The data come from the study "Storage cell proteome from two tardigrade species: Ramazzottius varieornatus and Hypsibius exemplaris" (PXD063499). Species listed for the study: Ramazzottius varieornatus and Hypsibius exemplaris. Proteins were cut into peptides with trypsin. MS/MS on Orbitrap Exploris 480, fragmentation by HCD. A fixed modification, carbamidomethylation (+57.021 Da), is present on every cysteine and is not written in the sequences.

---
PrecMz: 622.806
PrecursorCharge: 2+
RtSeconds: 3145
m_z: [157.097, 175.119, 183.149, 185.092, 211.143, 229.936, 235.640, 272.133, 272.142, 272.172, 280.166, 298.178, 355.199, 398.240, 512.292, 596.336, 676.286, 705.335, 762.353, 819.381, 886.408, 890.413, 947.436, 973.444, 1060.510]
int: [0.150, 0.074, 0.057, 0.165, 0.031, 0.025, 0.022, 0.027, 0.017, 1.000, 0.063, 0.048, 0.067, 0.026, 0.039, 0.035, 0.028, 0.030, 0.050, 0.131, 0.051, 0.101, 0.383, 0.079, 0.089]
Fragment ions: 157.097 [a2] | 175.119 [y1] | 183.149 [internal PI-CO] | 185.092 [b2] | 211.143 [internal PI] | 272.172 [y2] | 280.166 [b3-H2O] | 298.178 [b3] | 355.199 [b4] | 705.335 [y6] | 762.353 [y7] | 819.381 [y8] | 890.413 [y9] | 947.436 [y10] | 973.444 [b11] | 1060.510 [y11]
Potential peptides: {"SPIGAGGGFNDPR": "very strong, 99%"}
Mods: none; Calculated mass: 1243.5945 Da; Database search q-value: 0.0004; Protein match: UBA domain-containing protein (BV898_08077, A0A1W0WRG4); Residues whose order the peaks leave open: S1-P2, G8-D11